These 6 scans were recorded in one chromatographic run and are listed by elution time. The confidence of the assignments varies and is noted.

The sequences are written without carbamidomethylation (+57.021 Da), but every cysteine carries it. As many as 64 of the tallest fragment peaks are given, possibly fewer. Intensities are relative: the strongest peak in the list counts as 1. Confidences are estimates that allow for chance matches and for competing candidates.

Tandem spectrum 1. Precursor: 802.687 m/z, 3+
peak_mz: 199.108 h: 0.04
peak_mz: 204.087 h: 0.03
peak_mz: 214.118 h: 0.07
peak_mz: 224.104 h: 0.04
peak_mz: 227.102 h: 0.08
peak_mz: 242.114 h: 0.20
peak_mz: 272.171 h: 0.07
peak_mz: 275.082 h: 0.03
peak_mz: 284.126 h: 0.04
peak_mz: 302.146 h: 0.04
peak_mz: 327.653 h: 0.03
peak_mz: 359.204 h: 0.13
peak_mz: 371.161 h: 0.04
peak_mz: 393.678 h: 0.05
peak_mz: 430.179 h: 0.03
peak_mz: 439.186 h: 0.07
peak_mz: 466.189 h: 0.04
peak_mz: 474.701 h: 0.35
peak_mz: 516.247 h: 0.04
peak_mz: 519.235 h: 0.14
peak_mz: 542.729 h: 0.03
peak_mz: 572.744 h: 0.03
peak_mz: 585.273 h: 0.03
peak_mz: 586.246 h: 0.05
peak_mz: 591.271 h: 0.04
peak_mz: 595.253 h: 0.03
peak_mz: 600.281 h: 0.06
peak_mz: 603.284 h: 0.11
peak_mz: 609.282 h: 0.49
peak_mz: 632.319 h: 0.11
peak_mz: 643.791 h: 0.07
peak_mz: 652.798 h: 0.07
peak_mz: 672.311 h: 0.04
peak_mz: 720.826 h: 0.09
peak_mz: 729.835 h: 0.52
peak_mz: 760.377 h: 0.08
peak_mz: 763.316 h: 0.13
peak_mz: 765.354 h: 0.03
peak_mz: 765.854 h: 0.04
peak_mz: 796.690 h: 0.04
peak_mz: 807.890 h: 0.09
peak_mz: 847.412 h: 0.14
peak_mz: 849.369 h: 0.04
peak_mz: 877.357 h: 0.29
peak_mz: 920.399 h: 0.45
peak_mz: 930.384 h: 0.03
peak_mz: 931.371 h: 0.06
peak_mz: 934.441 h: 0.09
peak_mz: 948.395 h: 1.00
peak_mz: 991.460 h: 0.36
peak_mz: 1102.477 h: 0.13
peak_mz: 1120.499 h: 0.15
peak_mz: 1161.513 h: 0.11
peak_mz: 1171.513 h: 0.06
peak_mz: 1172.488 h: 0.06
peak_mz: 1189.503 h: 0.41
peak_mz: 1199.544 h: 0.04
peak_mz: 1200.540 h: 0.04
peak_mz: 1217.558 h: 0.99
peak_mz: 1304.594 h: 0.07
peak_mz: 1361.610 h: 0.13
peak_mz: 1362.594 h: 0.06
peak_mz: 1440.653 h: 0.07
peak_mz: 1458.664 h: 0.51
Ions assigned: y2 at 272.171, y3 at 359.204, y4 at 519.235, y5 at 632.319, y6 at 760.377, y7 at 847.412, y8 at 934.441, y9 at 991.460, y10 at 1120.499, y11 at 1217.558, y11^2+ at 609.282, y12 at 1304.594, y12^2+ at 652.798, y13 at 1361.610, y14 at 1458.664, y14^2+ at 729.835, y15^2+ at 765.354, b6 at 516.247, b7 at 603.284, b7^2+ at 302.146, b8 at 763.316, b9 at 877.357, b9^2+ at 439.186, b10 at 948.395, b10^2+ at 474.701, b12 at 1102.477, b13 at 1189.503, b13^2+ at 595.253, y11-H2O at 1199.544, y11-NH3 at 1200.540, y11-H2O^2+ at 600.281, y13-H2O^2+ at 672.311, y14-H2O at 1440.653, y14-H2O^2+ at 720.826, b7-H2O at 585.273, b9-H2O^2+ at 430.179, b10-H2O at 930.384, b10-NH3 at 931.371, b10-NH3^2+ at 466.189, b12-H2O^2+ at 542.729, b13-H2O^2+ at 586.246, a10 at 920.399, a13 at 1161.513, precursor-H2O^3+ at 796.690, internal PE-CO at 199.108, internal PGS-H2O at 224.104, internal PE at 227.102, internal PGS at 242.114, internal CN at 275.082, internal PEG at 284.126, y15^2+ isotope at 765.854
Proposed peptide: RASGSGSCNAPGSPEGSSQLCSPR 99%
Modifications: only the fixed ones; Matched intensity: 93%; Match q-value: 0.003; Precursor neutral mass: 2405.039 Da

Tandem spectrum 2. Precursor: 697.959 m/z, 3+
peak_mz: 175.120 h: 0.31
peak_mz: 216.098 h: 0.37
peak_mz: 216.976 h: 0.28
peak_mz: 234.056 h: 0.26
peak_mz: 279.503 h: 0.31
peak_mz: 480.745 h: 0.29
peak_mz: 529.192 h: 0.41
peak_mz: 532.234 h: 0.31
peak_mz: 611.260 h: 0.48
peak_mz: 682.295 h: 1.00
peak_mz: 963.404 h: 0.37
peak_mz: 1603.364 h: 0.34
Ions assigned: y1 at 175.120, y4 at 611.260, y5 at 682.295, b2 at 216.098, b11 at 963.404
Proposed peptide: NTGASSGATSEESTEAEFCR selected as M+1 90%
Modifications: only the fixed ones; Matched intensity: 54%; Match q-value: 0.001; Precursor neutral mass: 2090.855 Da (M+1 peak)

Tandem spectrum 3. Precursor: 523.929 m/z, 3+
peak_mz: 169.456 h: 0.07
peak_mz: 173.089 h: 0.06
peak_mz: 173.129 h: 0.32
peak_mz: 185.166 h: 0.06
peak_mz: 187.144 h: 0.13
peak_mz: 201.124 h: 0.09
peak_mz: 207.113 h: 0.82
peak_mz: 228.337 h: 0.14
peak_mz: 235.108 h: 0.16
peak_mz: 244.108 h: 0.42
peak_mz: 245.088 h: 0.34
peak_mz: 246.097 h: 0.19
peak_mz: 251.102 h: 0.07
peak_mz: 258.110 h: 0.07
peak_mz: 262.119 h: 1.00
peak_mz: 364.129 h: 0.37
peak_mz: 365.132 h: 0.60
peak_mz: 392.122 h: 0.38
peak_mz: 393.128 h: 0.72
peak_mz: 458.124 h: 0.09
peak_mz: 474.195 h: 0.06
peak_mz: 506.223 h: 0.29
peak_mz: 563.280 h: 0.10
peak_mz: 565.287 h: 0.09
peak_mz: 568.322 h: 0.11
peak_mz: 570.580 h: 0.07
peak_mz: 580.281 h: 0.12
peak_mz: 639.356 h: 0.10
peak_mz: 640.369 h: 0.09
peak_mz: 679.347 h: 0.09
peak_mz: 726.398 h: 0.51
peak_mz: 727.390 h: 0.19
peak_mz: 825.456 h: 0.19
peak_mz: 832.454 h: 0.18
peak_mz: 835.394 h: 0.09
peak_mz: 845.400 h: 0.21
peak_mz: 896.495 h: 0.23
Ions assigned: y5 at 568.322, y6 at 639.356, y7 at 726.398, y8 at 825.456, y9 at 896.495, b2 at 235.108, y11-NH3^2+ at 565.287, a2 at 207.113
Proposed peptide: SFTSSYAVSAANHVK selected as M+1 90%
Modifications: none; Matched intensity: 25%; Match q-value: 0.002; Precursor neutral mass: 1568.765 Da (M+1 peak)

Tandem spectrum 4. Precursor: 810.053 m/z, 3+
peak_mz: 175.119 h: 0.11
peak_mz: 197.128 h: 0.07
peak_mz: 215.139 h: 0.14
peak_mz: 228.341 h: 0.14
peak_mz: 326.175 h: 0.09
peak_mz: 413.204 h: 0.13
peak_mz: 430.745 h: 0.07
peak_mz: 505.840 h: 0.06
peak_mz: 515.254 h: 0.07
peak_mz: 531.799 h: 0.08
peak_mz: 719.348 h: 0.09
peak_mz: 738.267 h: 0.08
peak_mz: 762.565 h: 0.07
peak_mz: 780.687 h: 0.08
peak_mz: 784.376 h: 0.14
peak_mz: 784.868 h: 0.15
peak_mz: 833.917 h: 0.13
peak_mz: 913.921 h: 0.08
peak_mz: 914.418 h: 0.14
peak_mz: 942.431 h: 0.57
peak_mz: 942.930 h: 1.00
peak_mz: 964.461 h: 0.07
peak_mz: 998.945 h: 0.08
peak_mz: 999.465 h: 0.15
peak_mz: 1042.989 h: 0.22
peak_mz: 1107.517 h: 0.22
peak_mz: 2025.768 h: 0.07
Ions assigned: y1 at 175.119, y13^2+ at 719.348, y14^2+ at 784.868, y16^2+ at 914.418, y17^2+ at 942.930, y18^2+ at 999.465, y19^2+ at 1042.989, y20^2+ at 1107.517, b2 at 215.139, b2-H2O at 197.128, b3-H2O at 326.175, b4-H2O at 413.204
Proposed peptide: ITESIGCVMTGMTADSRSQVQ[Deamidated]R 40%; or ITESIGCVMTGMTADSRSQ[Deamidated]VQR 30%; or ITESIGCVMTGMTADSRSQVQR selected as M+1 15%
The 1 Da shift has two readings: isotope or deamidation.
Precursor neutral mass: 2427.137 Da

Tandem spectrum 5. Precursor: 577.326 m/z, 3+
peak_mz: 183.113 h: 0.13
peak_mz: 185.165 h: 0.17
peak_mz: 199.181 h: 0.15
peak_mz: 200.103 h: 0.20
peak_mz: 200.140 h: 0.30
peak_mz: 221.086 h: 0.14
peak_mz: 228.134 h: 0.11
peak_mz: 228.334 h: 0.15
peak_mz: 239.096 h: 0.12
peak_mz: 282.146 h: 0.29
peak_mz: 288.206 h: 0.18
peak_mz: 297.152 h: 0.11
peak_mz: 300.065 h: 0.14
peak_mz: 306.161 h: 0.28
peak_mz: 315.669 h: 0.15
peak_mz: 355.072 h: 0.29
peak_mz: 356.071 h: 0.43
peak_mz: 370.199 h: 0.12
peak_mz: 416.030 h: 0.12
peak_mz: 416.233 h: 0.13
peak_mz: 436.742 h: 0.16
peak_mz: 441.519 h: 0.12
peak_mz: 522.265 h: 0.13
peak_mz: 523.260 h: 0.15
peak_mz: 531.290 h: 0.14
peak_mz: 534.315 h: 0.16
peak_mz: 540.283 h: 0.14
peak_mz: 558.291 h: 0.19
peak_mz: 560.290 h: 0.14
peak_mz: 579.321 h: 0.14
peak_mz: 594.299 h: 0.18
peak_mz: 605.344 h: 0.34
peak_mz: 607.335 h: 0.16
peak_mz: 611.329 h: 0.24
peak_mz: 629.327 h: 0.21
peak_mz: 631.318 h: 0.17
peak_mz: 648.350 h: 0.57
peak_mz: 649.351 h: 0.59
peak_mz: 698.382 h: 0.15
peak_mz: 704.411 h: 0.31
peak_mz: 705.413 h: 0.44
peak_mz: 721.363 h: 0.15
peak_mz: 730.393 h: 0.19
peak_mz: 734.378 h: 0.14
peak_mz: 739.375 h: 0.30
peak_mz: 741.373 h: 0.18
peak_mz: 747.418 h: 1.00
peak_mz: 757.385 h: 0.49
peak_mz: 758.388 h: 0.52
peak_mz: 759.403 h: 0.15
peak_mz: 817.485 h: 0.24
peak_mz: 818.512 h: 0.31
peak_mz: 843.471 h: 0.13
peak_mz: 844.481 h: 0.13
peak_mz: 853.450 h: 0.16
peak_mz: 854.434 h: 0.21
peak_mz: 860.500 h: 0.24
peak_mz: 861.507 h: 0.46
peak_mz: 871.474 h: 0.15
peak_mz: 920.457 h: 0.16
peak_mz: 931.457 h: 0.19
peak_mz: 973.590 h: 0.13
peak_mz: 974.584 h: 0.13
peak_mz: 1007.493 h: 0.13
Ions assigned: y5 at 648.350, y6 at 747.418, y7 at 860.500, y8 at 973.590, b2 at 228.134, b6 at 558.291, b7 at 629.327, b8 at 757.385, y4-NH3 at 560.290, y5-NH3 at 631.318, y6-NH3 at 730.393, y7-NH3 at 843.471, b3-NH3 at 282.146, b6-H2O at 540.283, b8-H2O at 739.375, b9-NH3 at 853.450, a2 at 200.140, y7-NH3 isotope at 844.481
Proposed peptide: QVAASTAQLLVACKVK[Carbamyl] 25%; or QVAASTAQLLVACK[Carbamyl]VK 15%
Same sequence; the site is what is uncertain.
Precursor neutral mass: 1728.956 Da

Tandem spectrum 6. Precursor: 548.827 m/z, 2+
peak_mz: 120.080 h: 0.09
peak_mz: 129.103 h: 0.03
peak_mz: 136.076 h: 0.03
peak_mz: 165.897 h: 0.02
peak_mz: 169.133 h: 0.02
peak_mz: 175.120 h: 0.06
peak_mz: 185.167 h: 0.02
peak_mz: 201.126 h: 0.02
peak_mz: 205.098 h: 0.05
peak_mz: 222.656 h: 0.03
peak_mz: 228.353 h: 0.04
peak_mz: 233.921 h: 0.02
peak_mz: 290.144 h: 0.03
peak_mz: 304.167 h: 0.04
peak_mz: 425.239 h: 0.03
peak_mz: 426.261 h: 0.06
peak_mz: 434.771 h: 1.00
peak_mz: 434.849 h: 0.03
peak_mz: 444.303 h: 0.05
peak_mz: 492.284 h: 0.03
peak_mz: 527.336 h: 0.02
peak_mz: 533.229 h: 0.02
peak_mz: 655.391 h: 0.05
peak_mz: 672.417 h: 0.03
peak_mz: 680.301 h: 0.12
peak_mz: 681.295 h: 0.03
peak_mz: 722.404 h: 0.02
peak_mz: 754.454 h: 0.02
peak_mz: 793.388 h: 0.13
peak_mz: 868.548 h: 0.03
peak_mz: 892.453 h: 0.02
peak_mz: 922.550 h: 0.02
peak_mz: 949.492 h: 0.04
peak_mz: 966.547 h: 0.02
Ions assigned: y1 at 175.120, y3 at 444.303, y5 at 672.417, y7 at 868.548, y7^2+ at 434.771, y8^2+ at 492.284, b4 at 425.239, b8 at 922.550, y5-NH3 at 655.391, y6-NH3 at 754.454, y7-NH3^2+ at 426.261, y8-NH3 at 966.547, a2 at 201.126
Proposed peptide: IDPVLDRIR 99%
Modifications: none; Matched intensity: 62%; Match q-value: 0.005; Precursor neutral mass: 1095.639 Da

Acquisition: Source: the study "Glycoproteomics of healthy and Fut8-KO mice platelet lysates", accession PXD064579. Sample species: Mus musculus. Sample details: material: platelet lysate; extract: HILIC glycopeptide enrichment of tryptic peptides. Protease used: trypsin. Instrument: Orbitrap Exploris 480 (fragmentation by HCD).